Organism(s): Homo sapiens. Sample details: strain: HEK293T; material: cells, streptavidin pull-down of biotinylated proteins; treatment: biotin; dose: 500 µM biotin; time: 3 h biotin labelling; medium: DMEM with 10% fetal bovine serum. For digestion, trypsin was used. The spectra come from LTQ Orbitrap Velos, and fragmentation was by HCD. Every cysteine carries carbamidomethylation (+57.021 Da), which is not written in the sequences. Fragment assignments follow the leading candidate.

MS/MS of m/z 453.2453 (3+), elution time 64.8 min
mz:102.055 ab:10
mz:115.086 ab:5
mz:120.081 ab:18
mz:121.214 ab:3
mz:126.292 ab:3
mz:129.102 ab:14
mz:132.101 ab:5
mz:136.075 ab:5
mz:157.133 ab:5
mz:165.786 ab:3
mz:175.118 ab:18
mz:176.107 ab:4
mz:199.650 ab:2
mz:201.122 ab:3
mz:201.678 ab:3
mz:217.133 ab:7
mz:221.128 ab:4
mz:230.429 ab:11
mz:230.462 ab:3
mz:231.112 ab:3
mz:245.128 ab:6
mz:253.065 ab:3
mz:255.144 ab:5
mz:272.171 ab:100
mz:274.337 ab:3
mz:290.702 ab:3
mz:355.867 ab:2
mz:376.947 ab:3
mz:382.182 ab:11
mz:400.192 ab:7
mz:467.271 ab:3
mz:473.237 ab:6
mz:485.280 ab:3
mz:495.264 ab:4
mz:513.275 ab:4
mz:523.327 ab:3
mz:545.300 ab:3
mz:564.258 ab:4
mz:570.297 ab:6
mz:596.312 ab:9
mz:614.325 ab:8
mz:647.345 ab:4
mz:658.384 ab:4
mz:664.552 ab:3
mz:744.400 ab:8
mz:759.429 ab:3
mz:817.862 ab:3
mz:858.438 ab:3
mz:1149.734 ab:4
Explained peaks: {"y1": 175.118, "y2": 272.171, "y5": 647.345, "y6": 744.400, "b3": 400.192, "b4": 513.275, "b5": 614.325, "b7": 858.438, "y2-NH3": 255.144, "b3-H2O": 382.182, "b4-H2O": 495.264, "b5-H2O": 596.312, "a1": 102.055, "a4": 485.280, "internal PF-CO": 217.133, "internal PF": 245.128, "internal PFLD": 473.237, "immonium F": 120.081}
Peptide: ENRLTPFLDPR, high
Modifications: none | Formula: C60H96N18O18 | Calculated monoisotopic mass: 1356.7150 Da | Matched intensity: 65% | Bond coverage: 7 of 10 | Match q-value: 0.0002 | Measured neutral mass: 1356.714 Da | Order taken from the database: E1-R3, L8-D9